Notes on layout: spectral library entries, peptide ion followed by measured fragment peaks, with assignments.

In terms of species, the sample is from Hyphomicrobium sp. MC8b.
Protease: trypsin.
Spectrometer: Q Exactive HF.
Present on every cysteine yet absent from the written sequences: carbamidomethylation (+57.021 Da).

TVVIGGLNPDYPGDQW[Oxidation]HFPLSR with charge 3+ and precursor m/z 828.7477
171.113 3 internal-IG
173.128 84 a2
175.119 12 y1
183.112 7 b2-18
183.149 3
185.092 5 internal-PD-28
185.165 17 internal-VI-28
195.076 5
200.140 2
201.123 100 b2
212.103 8 internal-NP
213.087 24 internal-PD
213.160 6 internal-VI
228.134 25 y4-17^2
240.134 5
255.170 6
262.151 6 y2
270.108 5 internal-PGD
270.181 3 internal-VIG
282.181 5 b3-18
285.156 4 internal-GLN
293.076 3
297.155 6
300.191 38 b3
313.224 7
327.129 5 internal-NPD
327.202 6 internal-VIGG
341.217 2 internal-IGGL
342.177 9 internal-GGLN
376.150 10 internal-PDY
396.223 2
398.166 8 internal-PGDQ
410.238 6
433.174 2 internal-DYPG
455.262 5 y4-17
472.288 63 y4
509.308 6 b6-18
600.241 6 internal-PGDQW[Oxidation]
619.357 25 y5
645.249 2 internal-PDYPGD
669.821 3 y11-17^2
678.327 24 y11^2
700.299 3
717.318 5
737.302 3 internal-PGDQW[Oxidation]H
756.416 18 y6
759.859 12 y12^2
865.895 5 y14^2
866.393 7 y14^2 M+1
884.361 10
940.478 29 y7-18
958.479 9 y7
1068.526 6 y8-18
1069.526 11 y8-17
1086.548 29 y8
1258.588 8 y10
1259.558 8
1337.642 9 y11-18
1338.618 10 y11-17
1355.647 66 y11
1518.716 15 y12
1519.713 15 y12 M+1
1633.718 3 y13
1730.785 13 y14
Chance of being right: 90%